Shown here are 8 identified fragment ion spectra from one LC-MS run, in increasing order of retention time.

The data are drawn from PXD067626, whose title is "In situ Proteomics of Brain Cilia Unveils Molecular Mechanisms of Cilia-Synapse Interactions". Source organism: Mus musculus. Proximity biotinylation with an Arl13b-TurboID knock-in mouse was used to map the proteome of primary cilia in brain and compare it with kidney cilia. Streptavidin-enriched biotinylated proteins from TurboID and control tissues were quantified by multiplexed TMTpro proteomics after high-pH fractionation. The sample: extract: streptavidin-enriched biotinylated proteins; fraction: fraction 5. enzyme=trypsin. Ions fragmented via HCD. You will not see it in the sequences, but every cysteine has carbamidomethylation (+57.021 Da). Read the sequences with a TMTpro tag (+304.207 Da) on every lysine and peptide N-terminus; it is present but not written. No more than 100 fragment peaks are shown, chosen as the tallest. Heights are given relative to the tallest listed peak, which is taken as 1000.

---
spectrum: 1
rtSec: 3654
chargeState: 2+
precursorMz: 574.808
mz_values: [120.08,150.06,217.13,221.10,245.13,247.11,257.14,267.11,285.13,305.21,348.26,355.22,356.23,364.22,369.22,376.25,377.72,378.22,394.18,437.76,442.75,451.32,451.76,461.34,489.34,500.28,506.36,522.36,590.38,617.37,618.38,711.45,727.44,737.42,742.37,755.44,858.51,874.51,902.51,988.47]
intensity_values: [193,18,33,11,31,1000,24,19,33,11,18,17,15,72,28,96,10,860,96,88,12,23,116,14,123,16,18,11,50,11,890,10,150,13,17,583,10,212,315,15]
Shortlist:
1) ALEHFPM [high]
Fragment annotation: Imm-F 120.08, y1 150.06, int FP-CO 217.13, int FP 245.13, y2 247.11, int HF-CO 257.14, int EH 267.11, int HF 285.13, cleaved tag 305.21, a1 348.26, b4-H2O^2 369.22, b1 376.25, b4^2 378.22, y3 394.18, b5-H2O^2 442.75, b5^2 451.76, a2 461.34, b2 489.34, b6^2 500.28, a3 590.38, b3 618.38, a4 727.44, b4-H2O 737.42, b4 755.44, a5 874.51, b5 902.51

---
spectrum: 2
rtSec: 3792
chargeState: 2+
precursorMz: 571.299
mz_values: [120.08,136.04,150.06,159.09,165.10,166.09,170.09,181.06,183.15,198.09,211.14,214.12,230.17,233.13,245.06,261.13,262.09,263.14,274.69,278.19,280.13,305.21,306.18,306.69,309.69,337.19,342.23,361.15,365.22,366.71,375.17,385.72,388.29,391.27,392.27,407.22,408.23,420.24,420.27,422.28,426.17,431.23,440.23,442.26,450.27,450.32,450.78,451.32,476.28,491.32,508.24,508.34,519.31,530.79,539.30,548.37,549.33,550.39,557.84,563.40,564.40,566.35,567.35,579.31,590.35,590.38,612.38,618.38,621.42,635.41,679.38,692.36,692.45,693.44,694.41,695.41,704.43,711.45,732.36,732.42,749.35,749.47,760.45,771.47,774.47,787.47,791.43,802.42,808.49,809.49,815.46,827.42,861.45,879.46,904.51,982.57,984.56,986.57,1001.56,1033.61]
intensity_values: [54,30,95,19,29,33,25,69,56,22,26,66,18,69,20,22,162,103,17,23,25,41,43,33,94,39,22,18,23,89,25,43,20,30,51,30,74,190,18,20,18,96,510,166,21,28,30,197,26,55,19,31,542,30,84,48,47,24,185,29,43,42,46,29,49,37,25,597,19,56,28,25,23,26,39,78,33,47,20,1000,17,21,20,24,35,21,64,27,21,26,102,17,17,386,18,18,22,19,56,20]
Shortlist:
1) DVVNM(+15.99)LM [high]
Fragment annotation: y1 150.06, int VN 214.12, int M(+15.99)L-CO 233.13, int M(+15.99)L 261.13, int NM(+15.99) 262.09, y2 263.14, cleaved tag 305.21, int VNM(+15.99) 361.15, int NM(+15.99)L 375.17, b1 420.24, a2 491.32, b2 519.31, p-CH4SO^2 539.30, a3 590.38, b3 618.38, a4 704.43, b4 732.42, b5-CH4SO 815.46, b5-H2O 861.45, b5 879.46

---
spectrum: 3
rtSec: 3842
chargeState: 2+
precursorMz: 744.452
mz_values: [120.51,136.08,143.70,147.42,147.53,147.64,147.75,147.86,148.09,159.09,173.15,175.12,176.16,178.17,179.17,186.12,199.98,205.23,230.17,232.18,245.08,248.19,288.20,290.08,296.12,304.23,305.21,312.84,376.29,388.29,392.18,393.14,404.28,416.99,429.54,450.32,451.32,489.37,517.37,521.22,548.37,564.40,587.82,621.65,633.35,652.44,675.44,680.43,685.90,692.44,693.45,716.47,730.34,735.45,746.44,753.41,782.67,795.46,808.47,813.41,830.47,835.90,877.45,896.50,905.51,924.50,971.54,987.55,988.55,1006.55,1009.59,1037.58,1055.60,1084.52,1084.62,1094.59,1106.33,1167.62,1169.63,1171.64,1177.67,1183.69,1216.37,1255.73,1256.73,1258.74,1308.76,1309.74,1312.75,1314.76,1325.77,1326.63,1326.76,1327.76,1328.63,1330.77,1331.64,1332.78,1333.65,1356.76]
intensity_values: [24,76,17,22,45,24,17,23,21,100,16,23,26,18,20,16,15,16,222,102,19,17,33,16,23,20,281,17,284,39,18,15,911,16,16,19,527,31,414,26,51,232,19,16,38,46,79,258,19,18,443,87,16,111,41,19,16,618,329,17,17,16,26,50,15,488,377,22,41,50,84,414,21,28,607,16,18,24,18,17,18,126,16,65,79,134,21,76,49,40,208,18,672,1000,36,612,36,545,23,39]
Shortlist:
1) VLYDEIK [high]
Fragment annotation: Imm-Y 136.08, int DE 245.08, cleaved tag 305.21, a1 376.29, int LYD 392.18, b1 404.28, y1 451.32, a2 489.37, b2 517.37, int LYDE 521.22, y2 564.40, a3 652.44, y3-H2O 675.44, b3 680.43, y3 693.45, p-H2O^2 735.45, b4 795.46, y4 808.47, a5 896.50, b5 924.50, y5 971.54, a6 1009.59, b6 1037.58, y6 1084.62

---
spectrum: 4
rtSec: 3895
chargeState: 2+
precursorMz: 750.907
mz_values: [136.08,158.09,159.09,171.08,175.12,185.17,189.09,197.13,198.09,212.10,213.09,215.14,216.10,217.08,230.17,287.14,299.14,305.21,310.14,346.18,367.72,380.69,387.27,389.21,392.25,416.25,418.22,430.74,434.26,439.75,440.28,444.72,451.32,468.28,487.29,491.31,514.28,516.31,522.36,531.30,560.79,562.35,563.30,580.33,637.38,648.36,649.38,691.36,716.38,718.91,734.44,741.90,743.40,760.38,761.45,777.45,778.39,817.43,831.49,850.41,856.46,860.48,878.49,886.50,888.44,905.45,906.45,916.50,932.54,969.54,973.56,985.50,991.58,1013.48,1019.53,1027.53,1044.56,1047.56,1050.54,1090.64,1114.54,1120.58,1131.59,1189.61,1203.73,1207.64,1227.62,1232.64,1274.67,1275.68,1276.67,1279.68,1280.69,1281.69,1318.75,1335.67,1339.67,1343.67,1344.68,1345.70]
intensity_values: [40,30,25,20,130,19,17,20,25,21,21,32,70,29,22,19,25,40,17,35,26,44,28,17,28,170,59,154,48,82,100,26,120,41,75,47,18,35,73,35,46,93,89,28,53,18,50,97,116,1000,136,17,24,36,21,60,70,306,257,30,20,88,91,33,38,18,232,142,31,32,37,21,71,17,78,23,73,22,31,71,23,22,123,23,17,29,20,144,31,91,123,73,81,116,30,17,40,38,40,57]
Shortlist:
1) YM(+15.99)GLAEELVR [fairly high]
Fragment annotation: Imm-Y 136.08, y1-NH3 158.09, y1 175.12, cleaved tag 305.21, y3 387.27, a1 440.28, b1 468.28, y4 516.31, p-CH4SO^2 718.91, p-H2O^2 741.90, b5 856.46, y8 886.50, y9-CH4SO 969.54, b6 985.50, b7-CH4SO 1050.54, b7 1114.54, b8 1227.62

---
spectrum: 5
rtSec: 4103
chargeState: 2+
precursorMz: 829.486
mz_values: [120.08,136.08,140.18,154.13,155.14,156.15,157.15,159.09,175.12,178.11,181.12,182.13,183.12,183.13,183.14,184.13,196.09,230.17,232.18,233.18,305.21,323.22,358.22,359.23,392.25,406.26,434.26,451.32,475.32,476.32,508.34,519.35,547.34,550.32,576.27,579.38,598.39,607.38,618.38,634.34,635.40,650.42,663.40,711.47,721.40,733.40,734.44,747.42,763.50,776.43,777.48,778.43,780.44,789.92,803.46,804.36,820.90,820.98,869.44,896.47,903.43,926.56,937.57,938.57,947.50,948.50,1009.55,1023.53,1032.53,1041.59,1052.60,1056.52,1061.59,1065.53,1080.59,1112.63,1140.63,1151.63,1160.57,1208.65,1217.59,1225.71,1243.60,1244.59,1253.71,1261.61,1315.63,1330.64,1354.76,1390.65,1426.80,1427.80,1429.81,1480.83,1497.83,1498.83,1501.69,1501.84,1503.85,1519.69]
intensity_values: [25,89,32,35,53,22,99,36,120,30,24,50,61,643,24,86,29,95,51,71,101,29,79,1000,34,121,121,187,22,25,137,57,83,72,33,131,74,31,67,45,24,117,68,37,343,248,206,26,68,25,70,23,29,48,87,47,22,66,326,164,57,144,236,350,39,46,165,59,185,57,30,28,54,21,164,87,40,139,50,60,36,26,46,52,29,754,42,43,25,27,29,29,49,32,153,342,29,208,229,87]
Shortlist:
1) TLSDPELFK [fairly high]
Fragment annotation: Imm-F 120.08, cleaved tag 305.21, b1 406.26, y1 451.32, b2 519.35, y2 598.39, y3 711.47, b4 721.40, p-NH3^2 820.98, y5 937.57, b6 947.50, b6 iso1 948.50, y6 1052.60

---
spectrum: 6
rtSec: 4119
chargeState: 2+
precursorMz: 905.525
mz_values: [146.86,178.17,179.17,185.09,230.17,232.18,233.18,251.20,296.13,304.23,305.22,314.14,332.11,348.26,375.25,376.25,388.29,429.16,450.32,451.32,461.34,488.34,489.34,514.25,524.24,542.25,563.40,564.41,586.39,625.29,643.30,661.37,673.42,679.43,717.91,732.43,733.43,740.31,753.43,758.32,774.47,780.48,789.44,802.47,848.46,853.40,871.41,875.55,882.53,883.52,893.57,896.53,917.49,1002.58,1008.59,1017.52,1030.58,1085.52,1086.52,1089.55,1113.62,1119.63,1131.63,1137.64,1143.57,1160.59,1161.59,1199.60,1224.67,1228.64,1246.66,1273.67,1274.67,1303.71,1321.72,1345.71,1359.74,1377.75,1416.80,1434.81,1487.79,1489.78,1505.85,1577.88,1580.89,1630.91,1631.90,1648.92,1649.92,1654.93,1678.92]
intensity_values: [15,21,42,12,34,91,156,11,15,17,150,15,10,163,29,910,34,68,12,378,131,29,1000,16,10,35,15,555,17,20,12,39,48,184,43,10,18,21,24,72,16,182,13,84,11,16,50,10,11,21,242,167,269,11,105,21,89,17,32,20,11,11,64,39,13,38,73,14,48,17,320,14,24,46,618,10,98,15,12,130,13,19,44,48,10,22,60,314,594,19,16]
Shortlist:
1) ALPSEDLTDLK [high]
Fragment annotation: int PS 185.09, int PSE-H2O 296.13, cleaved tag 305.22, int PSE 314.14, int SED 332.11, a1 348.26, b1 376.25, int PSED 429.16, y1 451.32, a2 461.34, b2 489.34, int PSEDL 542.25, y2 564.41, b3 586.39, int PSEDLT 643.30, y9^2 661.37, b4 673.42, y3 679.43, y10^2 717.91, a5 774.47, y4 780.48, b5 802.47, y5-H2O 875.55, y5 893.57, p-H2O^2 896.53, b6 917.49, a7 1002.58, y6 1008.59, b7 1030.58, b8-H2O 1113.62, y7-H2O 1119.63, b8 1131.63, y7 1137.64, y8 1224.67, b9-H2O 1228.64, b9 1246.66, y9-H2O 1303.71, y9 1321.72, b10 1359.74, y10-H2O 1416.80, y10 1434.81

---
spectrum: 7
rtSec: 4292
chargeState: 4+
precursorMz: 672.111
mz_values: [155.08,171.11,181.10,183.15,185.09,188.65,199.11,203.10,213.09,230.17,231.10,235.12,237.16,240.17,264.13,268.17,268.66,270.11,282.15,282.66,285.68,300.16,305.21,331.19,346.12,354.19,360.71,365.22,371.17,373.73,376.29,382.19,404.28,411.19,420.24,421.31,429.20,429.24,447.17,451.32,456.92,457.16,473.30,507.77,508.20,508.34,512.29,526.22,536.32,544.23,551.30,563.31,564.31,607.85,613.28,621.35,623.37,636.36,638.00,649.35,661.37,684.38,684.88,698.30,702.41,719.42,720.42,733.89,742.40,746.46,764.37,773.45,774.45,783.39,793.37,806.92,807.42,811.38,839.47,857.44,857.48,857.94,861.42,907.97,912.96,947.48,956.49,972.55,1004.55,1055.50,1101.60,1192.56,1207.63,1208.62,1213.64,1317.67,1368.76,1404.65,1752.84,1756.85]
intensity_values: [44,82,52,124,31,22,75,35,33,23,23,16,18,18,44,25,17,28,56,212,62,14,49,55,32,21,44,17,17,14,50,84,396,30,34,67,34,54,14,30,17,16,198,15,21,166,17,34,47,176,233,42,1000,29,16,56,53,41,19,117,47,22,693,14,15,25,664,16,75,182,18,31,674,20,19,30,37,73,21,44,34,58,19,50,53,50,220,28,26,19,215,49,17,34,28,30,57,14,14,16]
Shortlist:
1) VCPLPTTEDPGLPFHPN(+0.98)GK [high]
Fragment annotation: int PG 155.08, int GL 171.11, int PT-H2O 181.10, int DP-CO 185.09, int PT 199.11, int TT 203.10, int DP 213.09, int TE 231.10, int HP 235.12, int PGL 268.17, int DPG 270.11, int PTT-H2O 282.15, int PTT 300.16, cleaved tag 305.21, int TED 346.12, y4^2 360.71, int PGLP 365.22, int CPL 371.17, a1 376.29, int PFH 382.19, b1 404.28, int PTTE 429.20, y5^2 429.24, int TTED 447.17, y1 451.32, y10^3 456.92, y2 508.34, int PGLPF 512.29, a2 536.32, int PTTED 544.23, y7^2 551.30, b2 564.31, y8^2 607.85, y3 623.37, y9^2 636.36, y15^3 638.00, int PGLPFH 649.35, b3 661.37, y10^2 684.88, y4-H2O 702.41, y4 720.42, y11-NH3^2 733.89, y11^2 742.40, a4 746.46, b4 774.45, y12^2 806.92, y12^2 iso1 807.42, y13^2 857.44, y5 857.48, y13^2 iso1 857.94, y14^2 907.97, y15-H2O^2 947.48, y15^2 956.49, b6 972.55, y6 1004.55, y7 1101.60, b9 1317.67, y10 1368.76

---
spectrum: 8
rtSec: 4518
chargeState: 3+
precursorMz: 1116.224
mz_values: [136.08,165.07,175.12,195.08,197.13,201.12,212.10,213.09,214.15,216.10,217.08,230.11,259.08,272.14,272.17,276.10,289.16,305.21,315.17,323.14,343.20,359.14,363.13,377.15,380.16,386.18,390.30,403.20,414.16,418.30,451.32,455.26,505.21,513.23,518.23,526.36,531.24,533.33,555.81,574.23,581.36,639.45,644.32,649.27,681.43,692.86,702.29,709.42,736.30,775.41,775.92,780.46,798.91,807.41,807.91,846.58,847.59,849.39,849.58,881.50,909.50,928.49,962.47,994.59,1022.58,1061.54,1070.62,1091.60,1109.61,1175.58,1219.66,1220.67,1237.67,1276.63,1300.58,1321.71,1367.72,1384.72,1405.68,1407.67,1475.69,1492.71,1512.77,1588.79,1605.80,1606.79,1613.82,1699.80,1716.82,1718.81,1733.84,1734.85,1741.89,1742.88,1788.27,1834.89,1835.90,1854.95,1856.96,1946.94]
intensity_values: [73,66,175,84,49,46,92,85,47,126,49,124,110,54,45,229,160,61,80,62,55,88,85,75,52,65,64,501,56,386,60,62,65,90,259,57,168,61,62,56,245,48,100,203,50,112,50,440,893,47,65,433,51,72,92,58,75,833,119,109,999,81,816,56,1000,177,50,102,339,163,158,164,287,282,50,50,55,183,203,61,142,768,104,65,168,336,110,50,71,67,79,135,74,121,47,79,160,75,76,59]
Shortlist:
1) LYQAELSQM(+15.99)QTQISETNVILSMDNNR [high]
Fragment annotation: Imm-Y 136.08, y1 175.12, int LS 201.12, int QT-H2O 212.10, int SQ 216.10, int SE 217.08, int QT 230.11, y2-NH3 272.14, int QM(+15.99) 276.10, y2 289.16, cleaved tag 305.21, int TNV 315.17, int TQI 343.20, int M(+15.99)QT-H2O 359.14, int SQM(+15.99) 363.13, int M(+15.99)QT 377.15, y3-NH3 386.18, a1 390.30, y3 403.20, b1 418.30, int QM(+15.99)QT 505.21, y4 518.23, b2 581.36, y5 649.27, a3 681.43, b3 709.42, y6 736.30, b4 780.46, y7 849.39, a5 881.50, b5 909.50, y8 962.47, a6 994.59, b6 1022.58, y9 1061.54, b7-H2O 1091.60, b7 1109.61, y10 1175.58, b8-H2O 1219.66, b8-H2O iso1 1220.67, b8 1237.67, y11 1276.63, b9 1384.72, y12 1405.68, y13-NH3 1475.69, y13 1492.71, b10 1512.77, y14 1605.80, b11 1613.82, y15-NH3 1716.82, y15 1733.84, y15 iso1 1734.85, b12 1741.89, b12 iso1 1742.88, y16 1834.89, y16 iso1 1835.90, b13 1854.95